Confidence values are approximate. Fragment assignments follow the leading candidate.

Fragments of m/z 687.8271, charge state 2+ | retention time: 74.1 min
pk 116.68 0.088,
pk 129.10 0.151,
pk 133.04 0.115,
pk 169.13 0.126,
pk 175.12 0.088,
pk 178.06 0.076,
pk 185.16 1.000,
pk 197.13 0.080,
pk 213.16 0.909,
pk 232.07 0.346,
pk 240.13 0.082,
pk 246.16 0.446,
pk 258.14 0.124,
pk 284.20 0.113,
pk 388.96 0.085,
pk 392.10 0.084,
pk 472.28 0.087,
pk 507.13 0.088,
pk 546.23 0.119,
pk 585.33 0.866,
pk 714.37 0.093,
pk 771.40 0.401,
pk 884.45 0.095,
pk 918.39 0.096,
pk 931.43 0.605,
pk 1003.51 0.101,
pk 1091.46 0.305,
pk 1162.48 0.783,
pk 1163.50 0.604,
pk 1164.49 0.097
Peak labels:
185.16 a2
213.16 b2
585.33 y5
931.43 y8
246.16 y2
771.40 y7
232.07 internal AC(cam)
1091.46 y9
546.23 y9^2
133.04 imm C(cam)
284.20 b3
714.37 y6
507.13 internal C(cam)C(cam)GE
175.12 y1
392.10 internal AC(cam)C(cam)
Sequence: VIAC(cam)C(cam)GEPLEAR (99%)
PTMs: carbamidomethylation on C4 and carbamidomethylation on C5
Monoisotopic mass: 1373.6432 Da
Precursor error: -2.6 ppm
Intensity explained: 68%
Bonds covered: 8 of 11
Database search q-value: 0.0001
Precursor neutral mass: 1373.640 Da
Order not fixed by the main ion series: V1-I2, P8-E10

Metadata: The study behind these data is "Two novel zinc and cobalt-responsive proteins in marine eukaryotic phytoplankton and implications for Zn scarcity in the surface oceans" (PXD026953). Recorded for this sample: organism: Thalassiosira pseudonana; strain: CCMP1335; material: whole cells; treatment: zinc added (no cobalt); time: log phase; medium: EDTA-buffered trace metal seawater medium. The protease here was trypsin. Instrument used: Q Exactive.